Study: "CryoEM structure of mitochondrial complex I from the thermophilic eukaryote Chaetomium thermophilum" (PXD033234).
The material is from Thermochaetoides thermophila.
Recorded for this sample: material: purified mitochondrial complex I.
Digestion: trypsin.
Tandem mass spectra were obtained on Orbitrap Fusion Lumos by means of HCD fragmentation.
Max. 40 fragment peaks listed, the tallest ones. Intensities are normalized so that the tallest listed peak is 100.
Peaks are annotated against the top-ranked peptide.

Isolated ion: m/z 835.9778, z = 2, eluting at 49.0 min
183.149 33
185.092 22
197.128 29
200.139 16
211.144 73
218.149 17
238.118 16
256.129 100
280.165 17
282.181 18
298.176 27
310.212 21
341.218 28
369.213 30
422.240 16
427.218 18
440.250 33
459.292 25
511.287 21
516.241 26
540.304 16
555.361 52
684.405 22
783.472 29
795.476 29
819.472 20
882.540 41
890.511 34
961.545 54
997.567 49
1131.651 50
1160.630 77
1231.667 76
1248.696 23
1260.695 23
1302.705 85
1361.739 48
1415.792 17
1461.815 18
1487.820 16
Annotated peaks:
218.15	y2 +AK
459.29	y4 +LQ
819.47	y7 +FNV
890.51	y8 +A
961.55	y9 +A
1131.65	y11 +GL
1260.70	y12 +E
1361.74	y13 +T
211.14	b2 +LP
310.21	b3 +V
540.30	b5 +TE
200.14	y2-H2O
183.15	a2
280.17	internal-PVT-H2O
298.18	internal-PVT
341.22	internal-VLQ
427.22	internal-PVTE
Peptide: LPVTEGLAAFNVLQAK
Posterior probability: 99%
PTMs: none | Elemental formula: C77H127N19O22 | Theoretical neutral mass: 1669.9403 Da | Intensity explained: 38% | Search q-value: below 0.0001 | Source protein: Chromatin modification-related protein EAF6 (CTHT_0056650, G0SCB7) | Taxon: Chaetomium thermophilum | Observed mass: 1669.941 Da | Order not shown by the fragments: L1-P2, G6-L7, F10-V12, L13-Q14, A15-K16